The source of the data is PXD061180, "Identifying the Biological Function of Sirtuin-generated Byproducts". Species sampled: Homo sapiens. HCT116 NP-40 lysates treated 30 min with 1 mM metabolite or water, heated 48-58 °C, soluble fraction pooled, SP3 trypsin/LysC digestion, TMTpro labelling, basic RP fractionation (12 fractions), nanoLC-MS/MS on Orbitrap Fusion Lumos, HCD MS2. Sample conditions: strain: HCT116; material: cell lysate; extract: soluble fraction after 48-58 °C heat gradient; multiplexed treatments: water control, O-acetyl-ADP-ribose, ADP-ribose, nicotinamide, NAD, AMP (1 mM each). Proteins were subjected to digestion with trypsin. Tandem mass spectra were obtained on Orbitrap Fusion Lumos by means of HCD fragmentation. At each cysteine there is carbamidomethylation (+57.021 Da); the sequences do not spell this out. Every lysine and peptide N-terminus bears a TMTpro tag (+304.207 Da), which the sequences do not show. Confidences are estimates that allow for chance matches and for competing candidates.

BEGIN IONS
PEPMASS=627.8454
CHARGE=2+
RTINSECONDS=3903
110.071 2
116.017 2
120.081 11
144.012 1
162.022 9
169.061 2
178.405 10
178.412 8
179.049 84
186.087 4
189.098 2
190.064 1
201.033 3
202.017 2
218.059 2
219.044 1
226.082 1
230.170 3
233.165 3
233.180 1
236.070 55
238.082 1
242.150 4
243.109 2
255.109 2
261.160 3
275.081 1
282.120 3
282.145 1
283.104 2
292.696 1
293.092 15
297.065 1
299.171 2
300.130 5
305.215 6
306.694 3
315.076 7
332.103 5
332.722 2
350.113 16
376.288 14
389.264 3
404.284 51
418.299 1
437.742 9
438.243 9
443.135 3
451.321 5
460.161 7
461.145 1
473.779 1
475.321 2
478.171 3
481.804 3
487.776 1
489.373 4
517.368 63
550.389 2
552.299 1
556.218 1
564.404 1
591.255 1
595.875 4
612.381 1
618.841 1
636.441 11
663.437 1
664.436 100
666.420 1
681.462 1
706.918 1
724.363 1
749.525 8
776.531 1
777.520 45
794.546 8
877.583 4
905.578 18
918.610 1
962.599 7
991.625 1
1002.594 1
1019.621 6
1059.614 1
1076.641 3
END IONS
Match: VIFLQGGGC [confident, 99%]
PTMs: only the fixed ones; Calculated mass: 1253.6763 Da; Matched intensity: 80%; Bonds covered: 8 of 8; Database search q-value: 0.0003; Source protein: Phosphoserine aminotransferase (PSAT1, Q9Y617); Residues: 72-80; Residues whose order the peaks leave open: none
Explained peaks:
120.081: immonium F
179.049: y(1)
186.087: internal QG
218.059: y(2)-H2O
233.165: internal IF-CO
236.070: y(2)
242.150: internal LQ
243.109: internal QGG
261.160: internal IF
275.081: y(3)-H2O
293.092: y(3)
299.171: internal LQG
300.130: internal QGGG
305.215: cleaved tag
332.103: y(4)-H2O
350.113: y(4)
376.288: a(1)
404.284: b(1)
461.145: y(5)-NH3
478.171: y(5)
489.373: a(2)
517.368: b(2)
591.255: y(6)
618.841: precursor-H2O²⁺
636.441: a(3)
664.436: b(3)
749.525: a(4)
777.520: b(4)
877.583: a(5)
905.578: b(5)
962.599: b(6)
991.625: a(7)
1002.594: b(7)-NH3
1019.621: b(7)
1059.614: b(8)-NH3
1076.641: b(8)